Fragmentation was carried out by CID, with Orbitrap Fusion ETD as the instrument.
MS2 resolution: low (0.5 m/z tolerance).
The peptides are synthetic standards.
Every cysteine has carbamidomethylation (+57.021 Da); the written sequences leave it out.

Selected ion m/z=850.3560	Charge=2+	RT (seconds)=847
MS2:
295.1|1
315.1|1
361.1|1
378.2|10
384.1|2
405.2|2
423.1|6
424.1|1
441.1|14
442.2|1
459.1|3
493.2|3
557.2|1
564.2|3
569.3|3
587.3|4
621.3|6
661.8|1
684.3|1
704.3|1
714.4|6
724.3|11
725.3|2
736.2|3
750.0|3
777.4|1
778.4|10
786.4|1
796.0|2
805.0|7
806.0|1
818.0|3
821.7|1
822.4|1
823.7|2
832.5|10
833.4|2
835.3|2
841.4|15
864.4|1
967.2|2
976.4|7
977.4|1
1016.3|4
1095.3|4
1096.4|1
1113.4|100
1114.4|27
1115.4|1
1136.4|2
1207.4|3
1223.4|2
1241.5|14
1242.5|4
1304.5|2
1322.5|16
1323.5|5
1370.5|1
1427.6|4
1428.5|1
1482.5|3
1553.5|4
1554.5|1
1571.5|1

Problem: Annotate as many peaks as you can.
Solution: {"378.2": "y3 +CAK", "493.2": "y4 +D", "564.2": "y5 +A", "724.3": "y6 +C", "1016.3": "y8 +YE", "1113.4": "y9 +P", "1241.5": "y10 +K", "621.3": "y10++", "1427.6": "y12 +GE", "714.4": "y12++", "750.0": "y13++ +A", "778.4": "y14++ +G", "459.1": "b6", "587.3": "b7 +K", "684.3": "b8 +P", "976.4": "b10 +YE", "1136.4": "b11 +C", "1207.4": "b12 +A", "1322.5": "b13 +D", "1482.5": "b14 +C", "1553.5": "b15 +A", "835.3": "y7-H2O", "1095.3": "y9-H2O", "441.1": "b6-H2O", "569.3": "b7-H2O", "841.4": "prec-H2O++", "442.2": "b6-H2O isotope", "725.3": "y6 isotope", "977.4": "b10 isotope", "1114.4": "y9 isotope", "1242.5": "y10 isotope", "1323.5": "b13 isotope", "1428.5": "y12 isotope", "1554.5": "b15 isotope"}

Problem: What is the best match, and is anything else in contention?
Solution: GSGAGEKPYECADCAK
Posterior probability: 0.99

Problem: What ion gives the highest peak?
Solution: The ion observed at m/z 1113.4 is y9. It represents the last 9 residues (PYECADCAK), charge 1+.

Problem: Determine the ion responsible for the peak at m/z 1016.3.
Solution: At m/z 1016.3 the ion is y8, which denotes the last 8 residues (YECADCAK), charge 1+.

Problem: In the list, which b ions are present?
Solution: b6, b7, b8, b10, b11, b12, b13, b14 and b15.